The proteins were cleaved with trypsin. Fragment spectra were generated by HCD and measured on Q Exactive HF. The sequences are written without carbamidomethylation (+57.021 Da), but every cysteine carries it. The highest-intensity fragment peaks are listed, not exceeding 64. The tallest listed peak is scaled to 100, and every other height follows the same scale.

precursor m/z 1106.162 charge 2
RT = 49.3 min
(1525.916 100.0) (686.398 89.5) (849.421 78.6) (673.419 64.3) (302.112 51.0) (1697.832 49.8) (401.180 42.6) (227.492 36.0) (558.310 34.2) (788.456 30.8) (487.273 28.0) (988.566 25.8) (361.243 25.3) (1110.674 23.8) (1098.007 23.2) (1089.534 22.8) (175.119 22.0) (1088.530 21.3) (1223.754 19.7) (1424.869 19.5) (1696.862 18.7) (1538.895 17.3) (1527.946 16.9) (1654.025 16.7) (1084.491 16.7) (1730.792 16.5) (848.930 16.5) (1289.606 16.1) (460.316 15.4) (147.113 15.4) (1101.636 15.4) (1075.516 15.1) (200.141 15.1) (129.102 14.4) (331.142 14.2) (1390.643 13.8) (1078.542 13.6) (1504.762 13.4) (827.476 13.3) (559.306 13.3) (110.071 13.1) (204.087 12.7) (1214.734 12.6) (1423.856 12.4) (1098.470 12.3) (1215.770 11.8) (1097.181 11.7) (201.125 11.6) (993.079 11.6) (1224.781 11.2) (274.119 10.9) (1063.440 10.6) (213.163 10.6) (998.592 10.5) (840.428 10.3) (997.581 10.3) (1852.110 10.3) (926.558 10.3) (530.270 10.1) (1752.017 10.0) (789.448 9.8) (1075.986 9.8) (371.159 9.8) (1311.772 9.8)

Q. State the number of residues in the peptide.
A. Residue count: 22.

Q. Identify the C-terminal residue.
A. Lysine, symbol K.

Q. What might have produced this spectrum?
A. KVAGMAKPTLIISLN[+0.9840]GGVVTIK
Conf.: firm, 98%
Alternatives: none

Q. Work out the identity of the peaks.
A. 129.10 y1-H2O; 147.11 y1; 200.14 int AK; 201.13 int IS; 331.14 int AGMA; 361.24 y3; 460.32 y4; 487.27 b5; 558.31 b6; 673.42 y7; 686.40 b7; 788.46 y8; 789.45 b16-H2O++; 988.57 y10; 997.58 b10; 998.59 b10 isotope; 1101.64 y11; 1110.67 b11; 1214.73 y12; 1223.75 b12; 1423.86 b14; 1424.87 b14 isotope; 1525.92 y15; 1538.90 b15; 1654.03 y16; 1752.02 b18

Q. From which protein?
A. Fatty acid-binding protein, adipocyte (FABP4, P48035), residues 32 to 53.